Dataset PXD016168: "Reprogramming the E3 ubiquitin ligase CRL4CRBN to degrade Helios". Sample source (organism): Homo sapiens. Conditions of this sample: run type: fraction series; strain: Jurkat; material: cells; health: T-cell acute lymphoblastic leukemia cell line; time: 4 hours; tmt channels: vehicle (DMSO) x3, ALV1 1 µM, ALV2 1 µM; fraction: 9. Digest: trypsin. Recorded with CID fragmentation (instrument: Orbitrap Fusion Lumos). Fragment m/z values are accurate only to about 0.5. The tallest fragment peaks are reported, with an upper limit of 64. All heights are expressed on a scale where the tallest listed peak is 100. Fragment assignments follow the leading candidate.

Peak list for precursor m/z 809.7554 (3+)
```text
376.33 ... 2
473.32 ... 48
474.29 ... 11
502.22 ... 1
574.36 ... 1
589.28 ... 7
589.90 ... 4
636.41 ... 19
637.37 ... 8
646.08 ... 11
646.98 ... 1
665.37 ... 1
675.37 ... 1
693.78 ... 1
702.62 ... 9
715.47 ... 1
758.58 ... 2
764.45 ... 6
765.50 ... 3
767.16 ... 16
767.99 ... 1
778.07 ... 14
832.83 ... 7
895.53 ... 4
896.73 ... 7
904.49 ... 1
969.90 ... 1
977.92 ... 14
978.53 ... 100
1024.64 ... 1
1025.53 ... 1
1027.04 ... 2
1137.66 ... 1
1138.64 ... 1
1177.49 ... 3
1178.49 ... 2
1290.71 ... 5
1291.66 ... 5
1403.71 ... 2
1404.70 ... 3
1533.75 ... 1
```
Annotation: 376.33 [y(1)], 473.32 [y(2)], 636.41 [y(3)], 764.45 [y(4)], 895.53 [y(5)], 1137.66 [y(7)], 574.36 [b(3)], 675.37 [b(4)], 1177.49 [b(9)], 589.28 [b(9)++], 1290.71 [b(10)], 646.08 [b(10)++], 1403.71 [b(11)], 702.62 [b(11)++], 767.16 [b(12)++], 832.83 [b(13)++], 896.73 [b(14)++], 977.92 [b(15)++], 474.29 [y(2) M+1], 637.37 [y(3) M+1], 765.50 [y(4) M+1], 1178.49 [b(9) M+1]
Candidate peptides: {"(+229.16)-ESQTESTNAILEMQYPK(+229.16)": 0.99}
Modifications: a TMT 6/10/11-plex tag on the N-terminus and a TMT 6/10/11-plex tag on K17
Elemental formula: C99[13C]8H173N23[15N]2O36S
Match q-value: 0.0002
Residues whose order the peaks leave open: E1-Q3, E5-A9